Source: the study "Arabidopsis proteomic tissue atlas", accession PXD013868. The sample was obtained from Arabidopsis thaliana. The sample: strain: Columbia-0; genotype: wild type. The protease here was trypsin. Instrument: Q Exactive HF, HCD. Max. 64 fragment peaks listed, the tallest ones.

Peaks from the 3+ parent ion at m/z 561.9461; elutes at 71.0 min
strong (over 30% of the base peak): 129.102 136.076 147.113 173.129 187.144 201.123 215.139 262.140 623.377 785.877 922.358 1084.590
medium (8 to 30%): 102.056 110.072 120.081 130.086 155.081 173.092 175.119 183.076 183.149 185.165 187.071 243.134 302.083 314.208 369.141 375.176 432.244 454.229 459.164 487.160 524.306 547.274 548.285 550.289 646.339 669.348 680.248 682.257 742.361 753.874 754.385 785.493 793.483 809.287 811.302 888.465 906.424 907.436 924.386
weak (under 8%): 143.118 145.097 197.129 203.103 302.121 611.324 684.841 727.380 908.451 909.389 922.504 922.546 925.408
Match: ISDM(+15.99)HPVEIVDAVDK
Estimated confidence: secure
Not ruled out: none in contention
Calculated monoisotopic mass: 1682.8185 Da; Precursor mass error: -1.2 ppm; Backbone bonds with an ion: 12 of 14; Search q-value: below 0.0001; Measured neutral mass: 1682.816 Da
Fragment assignments: 102.06 imm(E); 110.07 imm(H); 129.10 y1-H2O; 130.09 y1-NH3; 147.11 y1; 173.13 a2; 201.12 b2; 262.14 y2; 432.24 y4; 487.16 int. SDM(+15.99)H; 547.27 y5; 611.32 y11^2; 646.34 y6; 684.84 y12^2; 742.36 y13^2; 753.87 y14-CH4SO^2; 785.88 y14^2; 888.47 y8; 925.41 b8; 1084.59 y10